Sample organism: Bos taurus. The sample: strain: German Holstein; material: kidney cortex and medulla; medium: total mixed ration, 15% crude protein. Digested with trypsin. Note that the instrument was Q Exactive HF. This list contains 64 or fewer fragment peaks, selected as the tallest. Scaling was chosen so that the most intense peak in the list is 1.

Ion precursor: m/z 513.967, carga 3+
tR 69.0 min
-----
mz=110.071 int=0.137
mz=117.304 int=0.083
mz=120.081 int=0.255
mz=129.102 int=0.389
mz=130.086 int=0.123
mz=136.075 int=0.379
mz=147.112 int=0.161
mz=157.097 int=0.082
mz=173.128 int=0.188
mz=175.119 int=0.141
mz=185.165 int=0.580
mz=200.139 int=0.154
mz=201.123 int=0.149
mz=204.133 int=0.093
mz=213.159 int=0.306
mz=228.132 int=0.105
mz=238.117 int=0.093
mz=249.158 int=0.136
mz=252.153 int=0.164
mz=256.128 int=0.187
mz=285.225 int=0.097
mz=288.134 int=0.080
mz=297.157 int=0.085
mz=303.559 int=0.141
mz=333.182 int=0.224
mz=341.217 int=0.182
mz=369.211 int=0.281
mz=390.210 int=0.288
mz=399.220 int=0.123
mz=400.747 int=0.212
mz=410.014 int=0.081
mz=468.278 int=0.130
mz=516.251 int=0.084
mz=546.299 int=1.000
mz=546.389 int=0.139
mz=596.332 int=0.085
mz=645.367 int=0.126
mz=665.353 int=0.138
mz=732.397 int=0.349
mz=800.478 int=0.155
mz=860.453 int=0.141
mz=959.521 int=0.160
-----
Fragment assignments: y1 (175.119); y4 (390.210); y6 (546.299); y7 (645.367); y8 (732.397); y9 (860.453); y10 (959.521); b2 (213.159); b5 (468.278); a2 (185.165); PSA-H2O internal (238.117); PSA internal (256.128); IVQ internal (341.217); LPSA internal (369.211)
Peptide matches:
1. VLPSAIVQSVGVSAGR 99%
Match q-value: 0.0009
Protein: Apoptosis-inducing factor 1, mitochondrial (AIFM1, A0AAA9SP56)
Location: 363-378
Species: Bos taurus